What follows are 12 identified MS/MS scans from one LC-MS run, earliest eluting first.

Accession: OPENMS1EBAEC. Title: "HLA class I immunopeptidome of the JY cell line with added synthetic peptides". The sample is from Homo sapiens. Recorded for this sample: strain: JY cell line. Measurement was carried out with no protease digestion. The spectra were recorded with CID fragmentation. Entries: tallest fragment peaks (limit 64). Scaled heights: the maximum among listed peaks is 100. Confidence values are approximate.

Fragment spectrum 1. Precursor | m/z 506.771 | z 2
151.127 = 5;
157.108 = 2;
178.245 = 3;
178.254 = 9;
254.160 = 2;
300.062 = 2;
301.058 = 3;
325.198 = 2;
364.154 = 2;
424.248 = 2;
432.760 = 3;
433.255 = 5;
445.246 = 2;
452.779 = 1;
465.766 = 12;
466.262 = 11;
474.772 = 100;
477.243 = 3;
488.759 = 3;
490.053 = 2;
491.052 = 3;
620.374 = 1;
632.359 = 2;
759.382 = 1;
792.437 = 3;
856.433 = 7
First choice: RPAPARPTM[Oxidation] - 0.90
Mods: oxidation on M9; Formula: C42H73N15O12S; Calculated monoisotopic mass: 1011.5284 Da; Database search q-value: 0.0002; Order not fixed by the main ion series: P4-R6, P7-T8
Labelled peaks: b2 = 254.160, b3 = 325.198, y3 = 364.154, b8(2+) = 424.248, prec-64(2+) = 474.772, b6-17 = 632.359, y7 = 759.382, y8-64 = 792.437, y8 = 856.433

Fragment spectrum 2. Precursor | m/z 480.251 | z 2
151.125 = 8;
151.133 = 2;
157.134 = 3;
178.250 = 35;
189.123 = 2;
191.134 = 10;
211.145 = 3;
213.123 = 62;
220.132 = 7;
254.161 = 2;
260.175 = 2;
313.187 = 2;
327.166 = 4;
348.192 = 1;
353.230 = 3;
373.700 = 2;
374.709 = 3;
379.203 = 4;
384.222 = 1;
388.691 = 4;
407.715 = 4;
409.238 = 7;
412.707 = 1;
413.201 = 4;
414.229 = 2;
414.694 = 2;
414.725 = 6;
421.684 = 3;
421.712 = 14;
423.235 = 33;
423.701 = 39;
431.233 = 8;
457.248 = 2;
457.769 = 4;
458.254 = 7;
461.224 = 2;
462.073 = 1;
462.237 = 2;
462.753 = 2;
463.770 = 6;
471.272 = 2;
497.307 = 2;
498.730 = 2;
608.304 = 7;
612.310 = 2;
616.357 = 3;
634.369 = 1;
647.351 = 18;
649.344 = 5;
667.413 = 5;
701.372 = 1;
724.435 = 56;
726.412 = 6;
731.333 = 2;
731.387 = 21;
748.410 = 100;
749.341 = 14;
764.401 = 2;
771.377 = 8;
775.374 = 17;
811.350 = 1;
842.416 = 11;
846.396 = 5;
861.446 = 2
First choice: ALYGHTQAV - 0.90
Mods: none; Formula: C43H66N12O13; Calculated monoisotopic mass: 958.4872 Da; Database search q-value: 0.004; Order not fixed by the main ion series: A1-L2, G4-Q7
Labelled peaks: a2 = 157.134, y2 = 189.123, b3 = 348.192, b8-18(2+) = 412.707, b8-17(2+) = 413.201, b8(2+) = 421.712, y6 = 612.310, b7 = 771.377, y7 = 775.374, b8 = 842.416
Likely also present: VPRPPSNPP, 2+, precursor 480.77. Ions: y2 = 213.123, y3 = 327.166, b3 = 353.230, y6 = 608.304, b6 = 634.369, b7 = 748.410, y7 = 764.401

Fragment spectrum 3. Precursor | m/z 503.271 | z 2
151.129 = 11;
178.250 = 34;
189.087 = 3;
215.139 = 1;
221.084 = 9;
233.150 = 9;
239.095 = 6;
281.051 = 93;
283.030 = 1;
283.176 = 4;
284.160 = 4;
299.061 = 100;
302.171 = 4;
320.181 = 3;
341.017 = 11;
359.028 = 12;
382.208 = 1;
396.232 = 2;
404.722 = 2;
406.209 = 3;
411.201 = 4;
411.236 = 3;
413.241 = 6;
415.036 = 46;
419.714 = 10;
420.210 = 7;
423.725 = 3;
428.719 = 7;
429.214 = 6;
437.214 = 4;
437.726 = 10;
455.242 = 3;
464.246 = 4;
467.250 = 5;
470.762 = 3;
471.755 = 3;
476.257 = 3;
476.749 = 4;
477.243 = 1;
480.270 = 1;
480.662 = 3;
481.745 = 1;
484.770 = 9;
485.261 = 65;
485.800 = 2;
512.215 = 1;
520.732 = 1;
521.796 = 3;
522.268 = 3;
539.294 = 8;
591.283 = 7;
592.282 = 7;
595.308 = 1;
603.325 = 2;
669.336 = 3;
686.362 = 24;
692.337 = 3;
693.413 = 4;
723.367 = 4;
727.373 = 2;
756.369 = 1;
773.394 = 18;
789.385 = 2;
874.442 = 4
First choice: GPKQQFSTL - 0.99
Mods: none; Formula: C45H72N12O14; Calculated monoisotopic mass: 1004.5291 Da; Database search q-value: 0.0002; Order not fixed by the main ion series: G1-K3
Labelled peaks: y2-18 = 215.139, y2 = 233.150, b3 = 283.176, y3-18 = 302.171, y3 = 320.181, b4 = 411.236, b8-18(2+) = 428.719, b8-17(2+) = 429.214, b8(2+) = 437.726, y4 = 467.250, b5-17 = 522.268, b5 = 539.294, y5 = 595.308, b6-17 = 669.336, b6 = 686.362, y6 = 723.367, b7-17 = 756.369, b7 = 773.394, b8 = 874.442

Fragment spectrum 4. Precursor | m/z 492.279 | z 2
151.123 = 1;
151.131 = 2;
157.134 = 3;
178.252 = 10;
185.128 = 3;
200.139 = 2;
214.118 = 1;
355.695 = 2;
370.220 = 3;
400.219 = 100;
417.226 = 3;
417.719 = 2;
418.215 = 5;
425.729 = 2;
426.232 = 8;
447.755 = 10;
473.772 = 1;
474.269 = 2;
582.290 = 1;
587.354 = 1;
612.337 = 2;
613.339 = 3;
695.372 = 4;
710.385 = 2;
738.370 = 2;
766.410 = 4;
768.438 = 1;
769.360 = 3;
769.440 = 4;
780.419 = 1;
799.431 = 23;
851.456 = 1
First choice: ALPDQGIAKA - 0.99
Mods: none; Formula: C43H74N12O14; Calculated monoisotopic mass: 982.5447 Da; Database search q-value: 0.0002; Order not fixed by the main ion series: A1-L2, P3-D4, Q5-G6
Labelled peaks: a2 = 157.134, b2 = 185.128, y2-18 = 200.139, y8(2+) = 400.219, b9(2+) = 447.755, b6 = 582.290, y6 = 587.354, b7 = 695.372, b8 = 766.410, y8 = 799.431

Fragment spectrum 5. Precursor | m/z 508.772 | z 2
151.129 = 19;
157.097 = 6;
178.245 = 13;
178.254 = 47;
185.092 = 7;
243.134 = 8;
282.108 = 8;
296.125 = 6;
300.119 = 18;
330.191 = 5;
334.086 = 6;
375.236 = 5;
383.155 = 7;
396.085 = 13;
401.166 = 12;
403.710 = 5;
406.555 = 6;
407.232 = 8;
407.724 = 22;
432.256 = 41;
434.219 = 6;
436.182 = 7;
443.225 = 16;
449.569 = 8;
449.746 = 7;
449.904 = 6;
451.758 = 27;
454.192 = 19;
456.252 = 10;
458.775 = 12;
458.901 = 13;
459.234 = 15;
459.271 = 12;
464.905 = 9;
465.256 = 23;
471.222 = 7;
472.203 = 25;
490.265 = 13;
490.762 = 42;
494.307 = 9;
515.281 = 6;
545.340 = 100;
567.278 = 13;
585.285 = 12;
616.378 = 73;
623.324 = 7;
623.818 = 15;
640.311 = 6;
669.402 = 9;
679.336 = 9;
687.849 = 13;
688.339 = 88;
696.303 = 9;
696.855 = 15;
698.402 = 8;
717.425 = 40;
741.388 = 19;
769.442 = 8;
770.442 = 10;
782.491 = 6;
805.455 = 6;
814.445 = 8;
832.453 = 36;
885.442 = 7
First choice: SPDTAIRSGL - 0.99
Mods: none; Formula: C42H73N13O16; Calculated monoisotopic mass: 1015.5298 Da; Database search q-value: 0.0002; Order not fixed by the main ion series: S8-G9
Labelled peaks: a2 = 157.097, b2 = 185.092, b3-18 = 282.108, b3 = 300.119, b4-18 = 383.155, b4 = 401.166, y8-18(2+) = 407.724, y4 = 432.256, b9-18(2+) = 434.219, b9(2+) = 443.225, b5-18 = 454.192, y9-18(2+) = 456.252, y9(2+) = 465.256, b5 = 472.203, y5 = 545.340, b6-18 = 567.278, b6 = 585.285, y6 = 616.378, y7 = 717.425, b7 = 741.388, y8-18 = 814.445, y8 = 832.453, b9 = 885.442

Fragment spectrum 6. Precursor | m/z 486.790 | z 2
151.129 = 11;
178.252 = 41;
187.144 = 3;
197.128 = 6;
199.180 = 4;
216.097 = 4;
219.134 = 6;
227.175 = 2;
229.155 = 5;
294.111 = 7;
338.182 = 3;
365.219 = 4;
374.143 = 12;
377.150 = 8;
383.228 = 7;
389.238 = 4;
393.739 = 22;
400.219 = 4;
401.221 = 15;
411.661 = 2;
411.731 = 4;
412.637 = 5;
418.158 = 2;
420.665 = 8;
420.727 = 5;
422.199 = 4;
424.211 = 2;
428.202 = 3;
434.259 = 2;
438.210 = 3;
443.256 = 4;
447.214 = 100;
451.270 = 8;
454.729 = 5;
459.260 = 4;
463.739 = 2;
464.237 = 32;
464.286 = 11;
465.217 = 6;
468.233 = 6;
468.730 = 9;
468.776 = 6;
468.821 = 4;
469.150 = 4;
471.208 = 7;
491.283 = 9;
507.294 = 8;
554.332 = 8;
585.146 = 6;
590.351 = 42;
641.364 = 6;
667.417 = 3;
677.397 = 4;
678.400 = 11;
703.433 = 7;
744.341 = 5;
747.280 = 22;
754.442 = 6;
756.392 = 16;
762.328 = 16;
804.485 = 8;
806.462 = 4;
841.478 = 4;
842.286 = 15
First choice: APTIVGKSSL - 0.99
Mods: none; Formula: C43H77N11O14; Calculated monoisotopic mass: 971.5651 Da; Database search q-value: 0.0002; Order not fixed by the main ion series: none
Labelled peaks: y2 = 219.134, b4-18 = 365.219, b4 = 383.228, y8-18(2+) = 393.739, y4 = 434.259, y9(2+) = 451.270, b5-18 = 464.286, y5 = 491.283, y6 = 590.351, b7 = 667.417, y7 = 703.433, b8 = 754.442, y8 = 804.485, b9 = 841.478

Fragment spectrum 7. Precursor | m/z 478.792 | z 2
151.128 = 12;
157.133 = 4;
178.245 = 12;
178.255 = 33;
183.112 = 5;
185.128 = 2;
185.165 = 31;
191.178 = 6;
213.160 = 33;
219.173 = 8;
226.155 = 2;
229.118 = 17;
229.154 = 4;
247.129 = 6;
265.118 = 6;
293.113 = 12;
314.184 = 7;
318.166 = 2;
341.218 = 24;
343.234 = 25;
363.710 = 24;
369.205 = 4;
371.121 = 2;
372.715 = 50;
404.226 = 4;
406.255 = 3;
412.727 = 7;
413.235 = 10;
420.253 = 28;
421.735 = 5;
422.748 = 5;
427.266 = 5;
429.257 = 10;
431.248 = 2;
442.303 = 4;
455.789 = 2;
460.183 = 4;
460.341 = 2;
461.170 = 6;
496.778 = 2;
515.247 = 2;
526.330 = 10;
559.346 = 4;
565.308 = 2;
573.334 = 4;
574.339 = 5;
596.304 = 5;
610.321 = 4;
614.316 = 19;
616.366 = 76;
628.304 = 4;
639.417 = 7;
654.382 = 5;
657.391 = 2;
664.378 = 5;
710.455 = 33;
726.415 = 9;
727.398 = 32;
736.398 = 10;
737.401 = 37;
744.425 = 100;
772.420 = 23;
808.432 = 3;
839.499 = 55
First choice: VLQGKLAEV - 0.99
Mods: none; Formula: C43H77N11O13; Calculated monoisotopic mass: 955.5702 Da; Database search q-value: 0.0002; Order not fixed by the main ion series: none
Labelled peaks: internal LA-28 = 157.133, internal LA = 185.128, a2 = 185.165, b2 = 213.160, y2-18 = 229.118, y2 = 247.129, internal QGK = 314.184, y3 = 318.166, b3 = 341.218, y7-18(2+) = 363.710, y7(2+) = 372.715, y4-18 = 413.235, b8(2+) = 420.253, internal LQGK = 427.266, y8(2+) = 429.257, y4 = 431.248, b5 = 526.330, y5 = 559.346, y6 = 616.366, b6 = 639.417, b7 = 710.455, y7-18 = 726.415, y7-17 = 727.398, y7 = 744.425, b8 = 839.499

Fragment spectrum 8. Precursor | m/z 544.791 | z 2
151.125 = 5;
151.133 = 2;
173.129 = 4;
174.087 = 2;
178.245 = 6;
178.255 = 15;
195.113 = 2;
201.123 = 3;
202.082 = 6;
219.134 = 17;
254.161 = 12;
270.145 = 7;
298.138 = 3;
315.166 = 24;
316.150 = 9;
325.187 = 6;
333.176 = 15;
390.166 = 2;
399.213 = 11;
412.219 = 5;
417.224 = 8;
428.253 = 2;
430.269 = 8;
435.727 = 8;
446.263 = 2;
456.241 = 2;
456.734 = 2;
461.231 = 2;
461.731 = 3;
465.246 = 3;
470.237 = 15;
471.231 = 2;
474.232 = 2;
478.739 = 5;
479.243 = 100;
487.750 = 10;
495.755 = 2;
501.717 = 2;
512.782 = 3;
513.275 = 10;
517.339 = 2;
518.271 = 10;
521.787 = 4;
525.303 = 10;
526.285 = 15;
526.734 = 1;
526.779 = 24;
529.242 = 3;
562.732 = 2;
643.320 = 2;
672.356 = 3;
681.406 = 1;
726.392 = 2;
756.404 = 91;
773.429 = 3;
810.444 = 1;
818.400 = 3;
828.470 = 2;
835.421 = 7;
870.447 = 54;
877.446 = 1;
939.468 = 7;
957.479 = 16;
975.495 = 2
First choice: RPYEPINSI - 0.99
Mods: none; Formula: C49H77N13O15; Calculated monoisotopic mass: 1087.5662 Da; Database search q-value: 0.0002; Order not fixed by the main ion series: R1-P2, E4-P5
Labelled peaks: internal NS-28 = 174.087, y2-18 = 201.123, internal NS = 202.082, y2 = 219.134, b2 = 254.161, y3-18 = 315.166, y3-17 = 316.150, internal PIN = 325.187, y3 = 333.176, internal PYE = 390.166, b3-18 = 399.213, internal PINS = 412.219, b3 = 417.224, y4-18 = 428.253, b7(2+) = 435.727, y4 = 446.263, b8-18(2+) = 470.237, b8(2+) = 479.243, y5-18 = 525.303, y5-17 = 526.285, b4-17 = 529.242, b5 = 643.320, y6 = 672.356, b6 = 756.404, y7-17 = 818.400, y7 = 835.421, b7 = 870.447, b8-18 = 939.468, b8 = 957.479

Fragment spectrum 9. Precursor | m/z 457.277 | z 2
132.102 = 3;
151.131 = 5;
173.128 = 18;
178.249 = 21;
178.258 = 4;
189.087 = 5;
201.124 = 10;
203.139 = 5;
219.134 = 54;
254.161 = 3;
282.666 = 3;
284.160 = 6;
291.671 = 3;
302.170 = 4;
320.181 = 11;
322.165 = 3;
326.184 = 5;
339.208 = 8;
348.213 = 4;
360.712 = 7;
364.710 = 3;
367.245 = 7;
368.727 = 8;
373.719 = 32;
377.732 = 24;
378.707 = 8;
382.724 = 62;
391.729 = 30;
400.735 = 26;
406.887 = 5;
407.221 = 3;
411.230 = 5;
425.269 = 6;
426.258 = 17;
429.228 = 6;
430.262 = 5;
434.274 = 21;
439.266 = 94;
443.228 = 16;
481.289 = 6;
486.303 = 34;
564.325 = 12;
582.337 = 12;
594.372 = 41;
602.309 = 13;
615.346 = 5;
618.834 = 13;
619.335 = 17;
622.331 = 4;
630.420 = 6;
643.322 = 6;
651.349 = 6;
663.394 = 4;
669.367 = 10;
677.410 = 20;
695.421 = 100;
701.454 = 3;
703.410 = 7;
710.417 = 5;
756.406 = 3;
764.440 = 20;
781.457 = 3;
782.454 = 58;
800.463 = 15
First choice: LPRGGLTSI - 0.99
Mods: none; Formula: C40H72N12O12; Calculated monoisotopic mass: 912.5393 Da; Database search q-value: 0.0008; Order not fixed by the main ion series: none
Labelled peaks: y1 = 132.102, internal TS = 189.087, y2-18 = 201.124, y2 = 219.134, internal PR = 254.161, y3-18 = 302.170, y3 = 320.181, b7-18(2+) = 339.208, b7(2+) = 348.213, b3 = 367.245, b8-18(2+) = 382.724, b8(2+) = 391.729, y8(2+) = 400.735, b5 = 481.289, internal PRGGLT = 582.337, b6 = 594.372, b7-18 = 677.410, b7 = 695.421, y7 = 703.410, b8-18 = 764.440, b8 = 782.454, y8 = 800.463
Likely also present: NPASKVIAL, 2+, precursor 456.78. Ions: y2 = 203.139, y6 = 630.420, y7 = 701.454, b7 = 710.417, b8 = 781.457

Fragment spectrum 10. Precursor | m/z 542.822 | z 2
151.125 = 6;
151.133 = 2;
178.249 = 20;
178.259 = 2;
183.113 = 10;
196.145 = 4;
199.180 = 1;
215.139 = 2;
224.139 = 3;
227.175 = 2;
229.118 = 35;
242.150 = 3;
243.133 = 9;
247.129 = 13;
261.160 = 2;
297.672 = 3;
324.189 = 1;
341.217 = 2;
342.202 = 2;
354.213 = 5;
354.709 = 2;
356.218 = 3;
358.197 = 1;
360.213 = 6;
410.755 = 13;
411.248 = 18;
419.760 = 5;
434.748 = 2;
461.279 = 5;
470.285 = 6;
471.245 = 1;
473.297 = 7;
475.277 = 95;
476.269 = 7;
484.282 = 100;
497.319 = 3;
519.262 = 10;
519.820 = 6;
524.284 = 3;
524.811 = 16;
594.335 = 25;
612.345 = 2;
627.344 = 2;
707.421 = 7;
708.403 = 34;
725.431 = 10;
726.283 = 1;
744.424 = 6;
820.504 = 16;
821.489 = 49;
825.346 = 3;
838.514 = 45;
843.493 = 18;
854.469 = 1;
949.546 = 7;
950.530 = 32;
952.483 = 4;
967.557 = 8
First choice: QLVRDLLEV - 0.99
Mods: none; Formula: C48H85N13O15; Calculated monoisotopic mass: 1083.6288 Da; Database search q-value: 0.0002; Order not fixed by the main ion series: Q1-L2
Labelled peaks: internal LL-28 = 199.180, internal LE-28 = 215.139, b2-18 = 224.139, internal LL = 227.175, y2-18 = 229.118, b2 = 242.150, internal LE = 243.133, y2 = 247.129, b5-18(2+) = 297.672, b3-17 = 324.189, b3 = 341.217, y3-18 = 342.202, b6-18(2+) = 354.213, b6-17(2+) = 354.709, internal LLE = 356.218, y3 = 360.213, b7-18(2+) = 410.755, b7-17(2+) = 411.248, b7(2+) = 419.760, internal DLLE = 471.245, y4 = 473.297, b8-18(2+) = 475.277, b8(2+) = 484.282, b4 = 497.319, b5-18 = 594.335, b5 = 612.345, b6-18 = 707.421, b6-17 = 708.403, b6 = 725.431, y6 = 744.424, b7-18 = 820.504, b7-17 = 821.489, b7 = 838.514, y7 = 843.493, b8-18 = 949.546, b8-17 = 950.530, b8 = 967.557

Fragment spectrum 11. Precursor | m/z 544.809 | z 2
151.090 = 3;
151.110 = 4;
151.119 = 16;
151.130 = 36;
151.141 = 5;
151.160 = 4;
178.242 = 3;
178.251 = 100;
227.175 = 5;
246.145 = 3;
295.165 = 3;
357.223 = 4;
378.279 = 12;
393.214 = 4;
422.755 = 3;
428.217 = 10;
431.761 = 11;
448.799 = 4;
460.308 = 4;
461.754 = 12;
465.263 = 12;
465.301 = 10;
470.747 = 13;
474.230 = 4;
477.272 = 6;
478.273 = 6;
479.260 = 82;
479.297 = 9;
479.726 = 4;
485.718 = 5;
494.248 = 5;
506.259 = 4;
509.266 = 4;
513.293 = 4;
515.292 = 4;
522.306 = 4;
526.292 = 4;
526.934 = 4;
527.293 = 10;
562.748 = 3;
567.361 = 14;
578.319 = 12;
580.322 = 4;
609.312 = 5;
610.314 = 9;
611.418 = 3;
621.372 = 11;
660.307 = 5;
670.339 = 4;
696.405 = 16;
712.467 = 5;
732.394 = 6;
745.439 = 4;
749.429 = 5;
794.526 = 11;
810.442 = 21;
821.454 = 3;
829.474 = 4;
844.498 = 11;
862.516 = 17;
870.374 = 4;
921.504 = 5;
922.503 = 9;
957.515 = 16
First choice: RLSPIENFL - 0.99
Mods: none; Formula: C50H81N13O14; Calculated monoisotopic mass: 1087.6026 Da; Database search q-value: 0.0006; Order not fixed by the main ion series: R1-S3, P4-I5
Labelled peaks: b3 = 357.223, y3 = 393.214, b8-17(2+) = 470.747, b8(2+) = 479.260, b5 = 567.361, b6 = 696.405, y6 = 732.394, b7 = 810.442, b8 = 957.515

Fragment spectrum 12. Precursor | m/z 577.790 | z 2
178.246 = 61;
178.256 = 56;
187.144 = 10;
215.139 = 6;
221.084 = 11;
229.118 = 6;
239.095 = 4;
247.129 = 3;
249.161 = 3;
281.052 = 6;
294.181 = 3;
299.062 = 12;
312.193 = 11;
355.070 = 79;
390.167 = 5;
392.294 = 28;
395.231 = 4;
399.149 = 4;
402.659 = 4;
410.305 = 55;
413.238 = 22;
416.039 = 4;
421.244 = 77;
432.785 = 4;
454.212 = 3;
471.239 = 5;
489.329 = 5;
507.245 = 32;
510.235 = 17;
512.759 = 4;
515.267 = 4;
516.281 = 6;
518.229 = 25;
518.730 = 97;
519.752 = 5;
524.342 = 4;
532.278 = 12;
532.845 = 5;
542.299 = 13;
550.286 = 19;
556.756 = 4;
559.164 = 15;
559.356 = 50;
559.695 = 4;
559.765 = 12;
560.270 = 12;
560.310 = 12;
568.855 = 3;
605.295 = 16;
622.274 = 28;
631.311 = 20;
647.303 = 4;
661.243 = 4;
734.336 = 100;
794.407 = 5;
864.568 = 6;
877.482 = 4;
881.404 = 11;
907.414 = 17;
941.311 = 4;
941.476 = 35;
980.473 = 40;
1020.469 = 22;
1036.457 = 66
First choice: YQLEAEFVGV - 0.90
Mods: none; Formula: C54H79N11O17; Calculated monoisotopic mass: 1153.5655 Da; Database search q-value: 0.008; Order not fixed by the main ion series: Y1-A5, G9-V10
Labelled peaks: y4 = 421.244, y5-18 = 532.278, y5 = 550.286, b5 = 605.295, b6 = 734.336, b7 = 881.404, b8 = 980.473, b9-17 = 1020.469